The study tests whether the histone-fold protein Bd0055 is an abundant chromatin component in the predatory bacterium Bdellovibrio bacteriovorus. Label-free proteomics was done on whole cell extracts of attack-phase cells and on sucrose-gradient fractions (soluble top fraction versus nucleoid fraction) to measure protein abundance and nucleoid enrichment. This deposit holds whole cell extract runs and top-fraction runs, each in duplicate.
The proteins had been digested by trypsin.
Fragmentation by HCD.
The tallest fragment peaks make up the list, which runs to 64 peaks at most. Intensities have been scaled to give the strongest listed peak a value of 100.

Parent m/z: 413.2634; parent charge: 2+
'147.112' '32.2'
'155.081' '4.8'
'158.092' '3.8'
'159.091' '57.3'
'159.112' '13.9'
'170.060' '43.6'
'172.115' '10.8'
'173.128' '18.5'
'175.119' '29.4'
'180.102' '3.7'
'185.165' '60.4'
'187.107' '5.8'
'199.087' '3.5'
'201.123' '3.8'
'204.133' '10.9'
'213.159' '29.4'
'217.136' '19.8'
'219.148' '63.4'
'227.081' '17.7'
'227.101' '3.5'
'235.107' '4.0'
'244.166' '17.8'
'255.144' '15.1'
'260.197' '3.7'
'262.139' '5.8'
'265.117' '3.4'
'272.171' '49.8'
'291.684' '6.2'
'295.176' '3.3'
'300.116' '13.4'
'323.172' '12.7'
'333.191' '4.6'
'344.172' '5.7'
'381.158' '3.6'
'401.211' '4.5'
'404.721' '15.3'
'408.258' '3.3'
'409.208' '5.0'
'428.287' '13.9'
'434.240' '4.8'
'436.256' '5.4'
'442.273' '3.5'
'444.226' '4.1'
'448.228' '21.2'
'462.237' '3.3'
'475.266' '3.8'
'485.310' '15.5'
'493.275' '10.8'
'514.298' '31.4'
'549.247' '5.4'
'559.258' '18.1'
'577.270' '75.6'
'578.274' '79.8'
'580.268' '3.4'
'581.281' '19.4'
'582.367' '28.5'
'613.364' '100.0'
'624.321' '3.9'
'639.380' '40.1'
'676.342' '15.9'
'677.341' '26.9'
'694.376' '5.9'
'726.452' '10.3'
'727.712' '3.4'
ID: VIVLEPR, probability 90%; or VLVLEPR, probability 10%
PTMs: none
Calculated monoisotopic mass: 824.5120 Da
Explained intensity: 29%
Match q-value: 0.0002
Neutral mass: 824.512 Da
Order not shown by the fragments: none
Annotation (first sequence): y1 (175.119); y2 (272.171); y3 (401.211); y4 (514.298); y5 (613.364); y6 (726.452); b2 (213.159); y1-NH3 (158.092); y2-NH3 (255.144); a2 (185.165)